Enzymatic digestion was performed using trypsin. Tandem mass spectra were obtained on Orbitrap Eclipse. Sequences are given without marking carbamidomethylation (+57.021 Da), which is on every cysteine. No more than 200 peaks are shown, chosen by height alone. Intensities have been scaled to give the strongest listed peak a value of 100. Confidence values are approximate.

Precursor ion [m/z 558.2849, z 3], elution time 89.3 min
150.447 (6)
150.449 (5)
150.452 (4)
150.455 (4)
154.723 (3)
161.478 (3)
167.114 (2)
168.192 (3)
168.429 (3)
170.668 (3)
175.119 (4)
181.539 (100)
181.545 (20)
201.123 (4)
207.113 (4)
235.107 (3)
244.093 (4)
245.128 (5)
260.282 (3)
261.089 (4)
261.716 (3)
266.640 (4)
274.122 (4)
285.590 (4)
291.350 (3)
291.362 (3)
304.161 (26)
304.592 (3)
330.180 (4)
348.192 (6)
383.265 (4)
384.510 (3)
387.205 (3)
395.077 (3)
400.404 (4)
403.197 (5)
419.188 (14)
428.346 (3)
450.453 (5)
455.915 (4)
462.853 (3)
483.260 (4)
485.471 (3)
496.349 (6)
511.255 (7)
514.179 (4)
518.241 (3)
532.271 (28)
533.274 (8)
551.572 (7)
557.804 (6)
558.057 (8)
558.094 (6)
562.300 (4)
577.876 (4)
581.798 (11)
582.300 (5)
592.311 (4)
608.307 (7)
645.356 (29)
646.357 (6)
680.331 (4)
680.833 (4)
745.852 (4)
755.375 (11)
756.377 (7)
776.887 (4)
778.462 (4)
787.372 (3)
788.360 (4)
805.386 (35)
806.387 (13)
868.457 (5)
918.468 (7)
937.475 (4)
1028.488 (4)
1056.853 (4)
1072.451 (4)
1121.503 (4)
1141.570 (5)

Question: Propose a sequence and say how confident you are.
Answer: FSLYPFLCLLDER
Conf.: confident

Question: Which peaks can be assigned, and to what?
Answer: 805.39 y6; 645.36 y5; 532.27 y4; 304.16 y2; 419.19 y3; 806.39 y6 M+1; 755.38 b6; 581.80 y9^2; 533.27 y4 M+1; 918.47 y7; 756.38 b6 M+1; 608.31 b5; 511.26 b4; 348.19 b3; 646.36 y5 M+1; 245.13 internal PF; 403.20 y6^2; 582.30 y9^2 M+1; 868.46 b7; 1141.57 b9; 175.12 y1; 1028.49 b8; 788.36 y6-NH3; 483.26 a4; 330.18 b3-H2O; 207.11 a2; 274.12 internal LC; 201.12 internal SL; 266.64 y4^2; 518.24 internal PFLC; 387.21 internal LCL; 787.37 y6-H2O; 235.11 b2

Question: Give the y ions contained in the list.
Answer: y1, y2, y3, y4, y5, y6, y7 and y9.